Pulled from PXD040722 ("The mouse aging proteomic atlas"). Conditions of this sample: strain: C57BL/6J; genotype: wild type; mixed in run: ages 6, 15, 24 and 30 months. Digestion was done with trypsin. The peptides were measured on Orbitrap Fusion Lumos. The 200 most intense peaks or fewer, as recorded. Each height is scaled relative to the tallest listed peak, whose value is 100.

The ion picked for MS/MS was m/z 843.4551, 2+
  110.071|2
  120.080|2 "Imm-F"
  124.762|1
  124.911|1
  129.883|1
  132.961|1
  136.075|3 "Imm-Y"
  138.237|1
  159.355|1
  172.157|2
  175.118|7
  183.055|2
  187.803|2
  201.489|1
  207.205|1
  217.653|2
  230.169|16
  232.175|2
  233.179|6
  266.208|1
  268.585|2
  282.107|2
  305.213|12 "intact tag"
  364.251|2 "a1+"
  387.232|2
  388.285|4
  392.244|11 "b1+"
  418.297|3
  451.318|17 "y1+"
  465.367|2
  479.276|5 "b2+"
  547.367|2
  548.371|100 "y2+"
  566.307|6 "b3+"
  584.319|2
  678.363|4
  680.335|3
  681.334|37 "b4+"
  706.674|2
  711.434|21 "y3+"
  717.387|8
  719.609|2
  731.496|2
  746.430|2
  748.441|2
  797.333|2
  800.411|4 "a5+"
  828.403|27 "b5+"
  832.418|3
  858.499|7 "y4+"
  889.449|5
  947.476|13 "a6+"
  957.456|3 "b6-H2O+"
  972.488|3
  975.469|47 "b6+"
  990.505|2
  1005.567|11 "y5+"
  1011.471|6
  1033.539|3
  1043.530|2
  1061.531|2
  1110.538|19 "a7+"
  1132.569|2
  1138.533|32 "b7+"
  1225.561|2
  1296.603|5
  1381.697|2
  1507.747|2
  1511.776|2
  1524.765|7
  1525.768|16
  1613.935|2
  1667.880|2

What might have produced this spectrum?
[TMTpro]-SSSDFFYPK[TMTpro]
Conf.: 0.99